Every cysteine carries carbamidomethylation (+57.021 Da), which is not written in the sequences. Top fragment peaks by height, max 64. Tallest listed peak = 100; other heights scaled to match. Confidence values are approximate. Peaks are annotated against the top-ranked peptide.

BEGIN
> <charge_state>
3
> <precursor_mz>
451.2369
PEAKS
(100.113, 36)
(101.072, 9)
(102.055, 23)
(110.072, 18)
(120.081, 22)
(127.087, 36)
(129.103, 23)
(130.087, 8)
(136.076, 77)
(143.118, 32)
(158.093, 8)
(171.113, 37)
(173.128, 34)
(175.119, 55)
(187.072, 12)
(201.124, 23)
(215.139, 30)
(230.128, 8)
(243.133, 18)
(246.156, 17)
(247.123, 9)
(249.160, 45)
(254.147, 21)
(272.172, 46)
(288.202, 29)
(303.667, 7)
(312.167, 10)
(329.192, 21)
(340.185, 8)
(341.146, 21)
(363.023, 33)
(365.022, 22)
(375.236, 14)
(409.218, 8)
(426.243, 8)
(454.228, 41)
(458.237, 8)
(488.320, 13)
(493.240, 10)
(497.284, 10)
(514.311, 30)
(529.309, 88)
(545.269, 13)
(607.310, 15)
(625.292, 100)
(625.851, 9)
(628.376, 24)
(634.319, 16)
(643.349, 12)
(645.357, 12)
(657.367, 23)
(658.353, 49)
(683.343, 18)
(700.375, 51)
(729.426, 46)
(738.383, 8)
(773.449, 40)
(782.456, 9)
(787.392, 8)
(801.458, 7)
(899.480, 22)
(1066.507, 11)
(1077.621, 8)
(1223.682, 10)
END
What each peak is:
  175.12 y1 +R
  272.17 y2 +P
  514.31 y4 +AK(+43.01)
  643.35 y5 +E
  700.38 y6 +G
  340.19 b3 +LPE
  454.23 b4 +N
  158.09 y1-NH3
  426.24 y3-NH3
  497.28 y4-NH3
  683.34 y6-NH3
  634.32 b6-H2O
  102.06 immonium E
Top hit: LPENPTGEAK(+43.01)PR (strong, 90%)
Monoisotopic mass: 1350.6892 Da
Error: -0.2 ppm
Matched intensity: 21%
Backbone bonds with an ion: 7 of 11
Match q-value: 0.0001
From protein: 2-heptyl-4(1H)-quinolone synthase subunit PqsC (pqsC, Q9I4X1)
Organism: Pseudomonas aeruginosa
Order not fixed by the main ion series: L1-E3, P5-T6, A9-K10

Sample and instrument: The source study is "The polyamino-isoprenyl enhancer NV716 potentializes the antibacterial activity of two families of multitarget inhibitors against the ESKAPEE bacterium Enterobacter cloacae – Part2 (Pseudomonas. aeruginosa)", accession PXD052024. The sample analysed here came from Pseudomonas aeruginosa BWHPSA046. Sample conditions: strain: PAO1; material: total cell lysate; extract: streptavidin enrichment of desthiobiotin-clicked proteins. Proteins were proteolysed with trypsin. MS instrument: Q Exactive Plus. Fragments with a clear isotope pattern were recalculated as singly charged ions.